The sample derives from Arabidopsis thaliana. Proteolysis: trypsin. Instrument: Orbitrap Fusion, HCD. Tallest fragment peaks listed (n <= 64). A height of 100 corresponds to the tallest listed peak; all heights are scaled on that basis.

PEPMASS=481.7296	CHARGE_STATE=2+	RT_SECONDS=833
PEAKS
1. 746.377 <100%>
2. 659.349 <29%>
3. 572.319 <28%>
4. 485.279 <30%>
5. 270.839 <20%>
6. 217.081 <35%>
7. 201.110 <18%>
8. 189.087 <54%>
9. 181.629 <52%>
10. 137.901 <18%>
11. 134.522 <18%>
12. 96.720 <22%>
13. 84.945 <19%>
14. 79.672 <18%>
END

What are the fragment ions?
485.279 [y4+], 572.319 [y5+ +S], 659.349 [y6+ +S], 746.377 [y7+ +S], 217.081 [b2+ +SE], 189.087 [a2+]

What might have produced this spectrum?
1. SESSSPNVR [99%]

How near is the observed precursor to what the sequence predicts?
The deviation from the calculated m/z of 481.7305 is -1.9 ppm.